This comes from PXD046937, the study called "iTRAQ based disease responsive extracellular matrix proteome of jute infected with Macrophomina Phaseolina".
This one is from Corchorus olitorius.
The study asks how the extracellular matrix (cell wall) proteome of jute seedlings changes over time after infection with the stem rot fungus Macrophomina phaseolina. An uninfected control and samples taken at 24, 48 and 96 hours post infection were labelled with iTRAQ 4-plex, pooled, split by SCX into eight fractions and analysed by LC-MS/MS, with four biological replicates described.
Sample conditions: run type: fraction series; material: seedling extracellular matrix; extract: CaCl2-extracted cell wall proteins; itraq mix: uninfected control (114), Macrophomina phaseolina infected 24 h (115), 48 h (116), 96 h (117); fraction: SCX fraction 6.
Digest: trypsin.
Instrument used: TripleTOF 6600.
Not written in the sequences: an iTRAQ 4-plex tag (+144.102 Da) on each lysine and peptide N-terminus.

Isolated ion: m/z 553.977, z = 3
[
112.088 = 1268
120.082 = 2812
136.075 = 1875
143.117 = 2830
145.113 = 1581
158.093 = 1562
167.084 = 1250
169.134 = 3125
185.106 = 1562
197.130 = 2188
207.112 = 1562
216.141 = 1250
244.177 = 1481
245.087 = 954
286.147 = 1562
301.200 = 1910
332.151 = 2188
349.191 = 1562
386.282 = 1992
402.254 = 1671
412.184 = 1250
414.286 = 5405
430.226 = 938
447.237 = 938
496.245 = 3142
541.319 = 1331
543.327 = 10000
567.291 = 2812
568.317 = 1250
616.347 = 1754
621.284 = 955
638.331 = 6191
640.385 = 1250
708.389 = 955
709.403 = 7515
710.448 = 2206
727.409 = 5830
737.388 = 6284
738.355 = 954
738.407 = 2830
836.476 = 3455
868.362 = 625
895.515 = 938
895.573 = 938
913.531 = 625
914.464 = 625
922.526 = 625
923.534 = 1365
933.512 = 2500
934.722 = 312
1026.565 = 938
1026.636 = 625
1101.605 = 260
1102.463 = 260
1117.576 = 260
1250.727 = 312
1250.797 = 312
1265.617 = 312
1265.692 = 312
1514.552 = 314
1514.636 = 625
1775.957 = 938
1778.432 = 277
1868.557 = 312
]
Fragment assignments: 349.191 y3 | 496.245 y4 | 567.291 y5 | 638.331 y6 | 737.388 y7 | 836.476 y8 | 933.512 y9 | 1117.576 y11 | 244.177 b1 | 301.200 b2 | 414.286 b3 | 543.327 b4 | 640.385 b5 | 727.409 b6 | 923.534 b8 | 158.093 y1-NH3 | 332.151 y3-NH3 | 621.284 y6-NH3 | 709.403 b6-H2O | 386.282 a3 | 169.134 int. PV-CO | 197.130 int. PV | 112.088 Imm-R-NH3 | 120.082 Imm-F | 145.113 whole tag
Rank 1: VGIEPSPVVAAFSSR
Estimated probability: 0.99
Mods: only the fixed ones; Chemical formula: C72[13C]3H122N19[15N]O22; Backbone bonds with an ion: 12 of 14; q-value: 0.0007; From protein: Peptidase S8/S53 domain-containing protein (COLO4_11530, A0A1R3K412); Order not shown by the fragments: S13-R15